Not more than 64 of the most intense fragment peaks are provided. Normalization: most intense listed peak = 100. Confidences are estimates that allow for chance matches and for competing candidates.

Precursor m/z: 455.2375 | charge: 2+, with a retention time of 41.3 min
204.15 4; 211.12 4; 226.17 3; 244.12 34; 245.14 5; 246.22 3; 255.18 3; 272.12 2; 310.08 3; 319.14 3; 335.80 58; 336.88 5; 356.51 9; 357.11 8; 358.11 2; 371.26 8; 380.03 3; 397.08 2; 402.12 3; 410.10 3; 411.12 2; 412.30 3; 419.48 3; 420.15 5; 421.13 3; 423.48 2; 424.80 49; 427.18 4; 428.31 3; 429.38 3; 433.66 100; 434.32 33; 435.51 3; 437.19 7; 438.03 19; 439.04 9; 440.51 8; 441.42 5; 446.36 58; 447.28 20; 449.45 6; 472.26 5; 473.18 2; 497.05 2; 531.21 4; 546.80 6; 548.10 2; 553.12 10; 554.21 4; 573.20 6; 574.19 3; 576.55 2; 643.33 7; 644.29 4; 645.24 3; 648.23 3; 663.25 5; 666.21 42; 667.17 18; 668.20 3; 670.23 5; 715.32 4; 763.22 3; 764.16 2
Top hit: (pyro)-QGAPTDLPK (99%)
Elemental formula: C40H64N10O14
Calculated mass: 908.4603 Da
Mass error: +0.1 ppm
Matched intensity: 44%
Source protein: Transcriptional regulatory protein RcsB (rcsB, P69409)
Position in protein: 110-118
Species: Escherichia coli
Stretches of unproven order: Q1-G2
Annotation:
204.15 4 <unassigned>; 211.12 4 <unassigned>; 226.17 3 <unassigned>; 244.12 34 <y2>; 245.14 5 <unassigned>; 246.22 3 <unassigned>; 255.18 3 <unassigned>; 272.12 2 <unassigned>; 310.08 3 <unassigned>; 319.14 3 <unassigned>; 335.80 58 <y6++>; 336.88 5 <unassigned>; 356.51 9 <unassigned>; 357.11 8 <y3>; 358.11 2 <y3 isotope>; 371.26 8 <y7++>; 380.03 3 <unassigned>; 397.08 2 <unassigned>; 402.12 3 <unassigned>; 410.10 3 <unassigned>; 411.12 2 <unassigned>; 412.30 3 <unassigned>; 419.48 3 <unassigned>; 420.15 5 <b5-H2O>; 421.13 3 <unassigned>; 423.48 2 <unassigned>; 424.80 49 <unassigned>; 427.18 4 <unassigned>; 428.31 3 <unassigned>; 429.38 3 <unassigned>; 433.66 100 <unassigned>; 434.32 33 <unassigned>; 435.51 3 <unassigned>; 437.19 7 <unassigned>; 438.03 19 <b5>; 439.04 9 <unassigned>; 440.51 8 <unassigned>; 441.42 5 <unassigned>; 446.36 58 <precursor-H2O++>; 447.28 20 <unassigned>; 449.45 6 <unassigned>; 472.26 5 <y4>; 473.18 2 <unassigned>; 497.05 2 <unassigned>; 531.21 4 <unassigned>; 546.80 6 <unassigned>; 548.10 2 <unassigned>; 553.12 10 <b6>; 554.21 4 <b6 isotope>; 573.20 6 <y5>; 574.19 3 <unassigned>; 576.55 2 <unassigned>; 643.33 7 <unassigned>; 644.29 4 <unassigned>; 645.24 3 <unassigned>; 648.23 3 <b7-H2O>; 663.25 5 <unassigned>; 666.21 42 <b7>; 667.17 18 <b7 isotope>; 668.20 3 <unassigned>; 670.23 5 <y6>; 715.32 4 <unassigned>; 763.22 3 <b8>; 764.16 2 <unassigned>

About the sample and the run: Species: Escherichia coli. Conditions of this sample: method: C18 nanoLC, Orbitrap Fusion Lumos, positive mode, DDA CID. Cleavage enzyme: trypsin. Peptide fragmentation: CID. Low-resolution MS/MS; allow 0.5 m/z on fragment masses.